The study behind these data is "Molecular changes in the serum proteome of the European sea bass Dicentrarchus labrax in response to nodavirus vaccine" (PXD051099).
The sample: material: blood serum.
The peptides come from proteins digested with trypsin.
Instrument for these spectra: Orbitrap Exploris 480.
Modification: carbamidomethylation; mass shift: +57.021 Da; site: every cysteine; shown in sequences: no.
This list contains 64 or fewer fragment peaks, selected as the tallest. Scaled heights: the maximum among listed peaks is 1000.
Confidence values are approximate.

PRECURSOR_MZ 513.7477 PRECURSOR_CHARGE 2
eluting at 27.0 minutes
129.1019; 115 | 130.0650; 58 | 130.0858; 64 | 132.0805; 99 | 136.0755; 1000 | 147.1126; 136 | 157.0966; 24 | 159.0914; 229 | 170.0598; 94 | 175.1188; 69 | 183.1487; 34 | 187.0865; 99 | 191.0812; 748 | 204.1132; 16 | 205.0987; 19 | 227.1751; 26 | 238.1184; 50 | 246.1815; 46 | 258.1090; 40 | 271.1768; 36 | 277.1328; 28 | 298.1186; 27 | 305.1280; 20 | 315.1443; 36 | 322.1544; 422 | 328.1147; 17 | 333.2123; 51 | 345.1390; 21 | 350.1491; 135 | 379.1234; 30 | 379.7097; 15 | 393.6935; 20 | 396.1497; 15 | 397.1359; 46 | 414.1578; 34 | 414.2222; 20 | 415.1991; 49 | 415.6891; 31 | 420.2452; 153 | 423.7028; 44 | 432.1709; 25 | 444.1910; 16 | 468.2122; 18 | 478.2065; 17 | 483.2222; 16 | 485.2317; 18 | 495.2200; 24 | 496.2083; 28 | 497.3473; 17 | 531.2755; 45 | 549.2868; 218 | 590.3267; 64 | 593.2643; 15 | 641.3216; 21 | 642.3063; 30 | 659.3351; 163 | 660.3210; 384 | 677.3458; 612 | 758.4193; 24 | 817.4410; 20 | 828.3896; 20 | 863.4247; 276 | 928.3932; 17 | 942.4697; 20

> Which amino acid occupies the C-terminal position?
K = lysine.

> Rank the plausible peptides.
  YWQESSVK | 0.99

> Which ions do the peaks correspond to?
y1-H2O (129.1019), y1-NH3 (130.0858), immonium Y (136.0755), y1 (147.1126), immonium W (159.0914), y2 (246.1815), internal QE (258.1090), internal WQ (315.1443), a2 (322.1544), y3 (333.2123), internal QES (345.1390), b2 (350.1491), y4 (420.2452), y7-NH3^2 (423.7028), internal QESS (432.1709), b3 (478.2065), y5-H2O (531.2755), y5 (549.2868), y6-H2O (659.3351), y6-NH3 (660.3210), y6 (677.3458), y7 (863.4247)

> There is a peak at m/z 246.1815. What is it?
You are looking at y2 at m/z 246.1815, which corresponds to the last 2 residues (VK), charge 1+.